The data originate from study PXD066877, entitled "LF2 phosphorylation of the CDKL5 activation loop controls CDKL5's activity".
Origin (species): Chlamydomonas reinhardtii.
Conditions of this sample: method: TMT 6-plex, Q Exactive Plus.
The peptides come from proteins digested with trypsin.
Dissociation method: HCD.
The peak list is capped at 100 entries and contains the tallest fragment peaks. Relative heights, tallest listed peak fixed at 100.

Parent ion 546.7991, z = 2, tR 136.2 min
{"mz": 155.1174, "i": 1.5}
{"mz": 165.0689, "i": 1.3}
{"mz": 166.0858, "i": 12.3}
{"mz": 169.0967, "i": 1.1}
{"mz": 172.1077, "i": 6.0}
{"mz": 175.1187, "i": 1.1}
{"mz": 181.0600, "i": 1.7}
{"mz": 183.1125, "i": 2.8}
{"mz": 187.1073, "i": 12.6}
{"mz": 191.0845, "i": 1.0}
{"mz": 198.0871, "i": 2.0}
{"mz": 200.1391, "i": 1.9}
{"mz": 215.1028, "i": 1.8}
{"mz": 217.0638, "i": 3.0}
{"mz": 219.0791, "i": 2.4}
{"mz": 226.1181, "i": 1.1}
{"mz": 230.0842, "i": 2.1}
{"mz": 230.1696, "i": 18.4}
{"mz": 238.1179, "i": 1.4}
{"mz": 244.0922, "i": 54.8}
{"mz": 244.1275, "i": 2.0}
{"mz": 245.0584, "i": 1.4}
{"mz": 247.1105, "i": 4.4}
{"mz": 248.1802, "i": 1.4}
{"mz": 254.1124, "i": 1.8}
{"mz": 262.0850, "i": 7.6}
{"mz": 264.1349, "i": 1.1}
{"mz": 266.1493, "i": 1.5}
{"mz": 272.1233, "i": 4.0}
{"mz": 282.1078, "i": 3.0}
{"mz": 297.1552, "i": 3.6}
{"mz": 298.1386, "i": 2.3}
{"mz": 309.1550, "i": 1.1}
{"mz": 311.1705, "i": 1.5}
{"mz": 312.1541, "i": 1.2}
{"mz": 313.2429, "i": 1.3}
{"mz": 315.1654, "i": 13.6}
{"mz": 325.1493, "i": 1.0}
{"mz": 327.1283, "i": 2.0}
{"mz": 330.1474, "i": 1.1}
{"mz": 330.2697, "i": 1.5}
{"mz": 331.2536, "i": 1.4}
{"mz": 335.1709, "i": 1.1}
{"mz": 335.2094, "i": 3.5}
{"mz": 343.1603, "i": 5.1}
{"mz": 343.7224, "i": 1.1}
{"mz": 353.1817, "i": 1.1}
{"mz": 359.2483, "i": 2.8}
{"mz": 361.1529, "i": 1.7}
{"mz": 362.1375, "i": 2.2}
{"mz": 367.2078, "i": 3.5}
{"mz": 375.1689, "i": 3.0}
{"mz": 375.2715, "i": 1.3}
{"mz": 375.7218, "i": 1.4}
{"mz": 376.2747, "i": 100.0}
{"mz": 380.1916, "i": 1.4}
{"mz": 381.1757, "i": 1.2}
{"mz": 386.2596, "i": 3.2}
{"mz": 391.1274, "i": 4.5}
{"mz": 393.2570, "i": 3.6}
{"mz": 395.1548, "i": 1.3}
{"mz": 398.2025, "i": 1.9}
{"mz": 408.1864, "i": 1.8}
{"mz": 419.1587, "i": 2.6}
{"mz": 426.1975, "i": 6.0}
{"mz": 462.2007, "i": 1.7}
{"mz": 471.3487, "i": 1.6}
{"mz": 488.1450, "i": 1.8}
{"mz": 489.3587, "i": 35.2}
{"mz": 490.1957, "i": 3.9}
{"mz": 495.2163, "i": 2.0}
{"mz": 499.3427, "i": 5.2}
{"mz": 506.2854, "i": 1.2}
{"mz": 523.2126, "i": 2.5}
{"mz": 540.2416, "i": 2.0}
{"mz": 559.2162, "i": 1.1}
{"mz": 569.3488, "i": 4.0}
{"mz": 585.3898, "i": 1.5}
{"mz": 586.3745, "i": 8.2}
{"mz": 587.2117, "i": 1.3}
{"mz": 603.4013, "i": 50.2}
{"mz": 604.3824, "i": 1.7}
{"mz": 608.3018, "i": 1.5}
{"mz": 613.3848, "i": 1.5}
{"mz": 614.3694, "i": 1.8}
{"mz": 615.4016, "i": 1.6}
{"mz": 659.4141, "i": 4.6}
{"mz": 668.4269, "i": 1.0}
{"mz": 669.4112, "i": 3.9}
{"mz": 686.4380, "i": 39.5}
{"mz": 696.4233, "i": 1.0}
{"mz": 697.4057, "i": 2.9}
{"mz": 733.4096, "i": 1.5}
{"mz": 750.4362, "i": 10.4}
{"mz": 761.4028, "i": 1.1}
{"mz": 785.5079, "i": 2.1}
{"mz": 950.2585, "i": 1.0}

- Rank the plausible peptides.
  * AGDVM[+15.9949]NIK[+229.1629] - very high

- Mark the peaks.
  187.1073 internal DV-28, 215.1028 internal DV, 230.1696 tag ion, 244.0922 b3, 247.1105 internal VM[+15.9949], 262.0850 internal M[+15.9949]N, 272.1233 internal GDV, 315.1654 a4, 325.1493 b4-18, 343.1603 b4, 343.7224 y4-64^2, 359.2483 y1-17, 361.1529 internal VM[+15.9949]N, 362.1375 internal DVM[+15.9949], 367.2078 y4-17^2, 375.1689 internal M[+15.9949]NI, 375.7218 y4^2, 376.2747 y1, 419.1587 internal GDVM[+15.9949], 426.1975 b5-64, 462.2007 a5, 471.3487 y2-18, 489.3587 y2, 490.1957 b5, 540.2416 b6-64, 585.3898 y3-18, 586.3745 y3-17, 587.2117 b6-17, 603.4013 y3, 686.4380 y4-64, 733.4096 y4-17, 750.4362 y4, 785.5079 y5-64

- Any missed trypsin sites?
  No site was missed.

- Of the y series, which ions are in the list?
  y1, y2, y3 and y4.